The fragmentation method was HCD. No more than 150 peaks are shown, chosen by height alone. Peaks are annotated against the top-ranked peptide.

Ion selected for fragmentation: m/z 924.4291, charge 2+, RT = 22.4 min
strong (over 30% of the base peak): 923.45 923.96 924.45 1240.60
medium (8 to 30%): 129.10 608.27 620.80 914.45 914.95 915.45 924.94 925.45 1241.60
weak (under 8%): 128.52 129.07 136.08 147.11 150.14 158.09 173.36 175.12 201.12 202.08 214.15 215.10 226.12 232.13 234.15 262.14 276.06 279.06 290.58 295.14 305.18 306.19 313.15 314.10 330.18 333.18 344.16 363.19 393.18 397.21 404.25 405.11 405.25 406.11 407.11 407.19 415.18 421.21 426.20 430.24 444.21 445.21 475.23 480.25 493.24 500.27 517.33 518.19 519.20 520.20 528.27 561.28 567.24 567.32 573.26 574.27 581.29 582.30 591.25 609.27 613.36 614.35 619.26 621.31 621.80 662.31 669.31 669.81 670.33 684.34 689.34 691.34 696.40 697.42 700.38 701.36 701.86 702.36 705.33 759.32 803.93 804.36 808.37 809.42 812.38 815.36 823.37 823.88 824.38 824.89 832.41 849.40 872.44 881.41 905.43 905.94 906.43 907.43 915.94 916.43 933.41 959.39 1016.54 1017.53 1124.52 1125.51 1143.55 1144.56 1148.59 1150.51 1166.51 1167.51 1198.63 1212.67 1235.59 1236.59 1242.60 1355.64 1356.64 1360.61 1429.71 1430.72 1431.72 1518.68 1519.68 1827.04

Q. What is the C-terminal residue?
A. That is arginine (R).

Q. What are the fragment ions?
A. 175.12 y1+, 430.24 y4+, 561.28 y5+, 689.34 y7+, 804.36 y8+, 933.41 y9+, 1143.55 y11+, 1240.60 y12+, 620.80 y12++, 1355.64 y13+, 1518.68 y14+, 202.08 b2+, 330.18 b3+, 493.24 b4+, 608.27 b5+, 705.33 b6+, 158.09 y1-NH3+, 669.31 y13-H2O++, 313.15 b3-NH3+, 475.23 b4-H2O+, 407.19 int(KYD), 415.18 int(LEDG), 136.08 Imm-Y, 609.27 b5+ iso1, 621.31 y12++ iso1, 1144.56 y11+ iso1, 1241.60 y12+ iso1, 1242.60 y12+ iso2, 1356.64 y13+ iso1, 1519.68 y14+ iso1

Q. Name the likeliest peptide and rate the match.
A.
1) SNKYDPPLEDGAMPSAR (confidence 99%)

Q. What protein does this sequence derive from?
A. F-actin-capping protein subunit beta (CAPZB, P47756), residues 76 to 92.

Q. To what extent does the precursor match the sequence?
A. Calc. m/z 924.4333, error -4.5 ppm.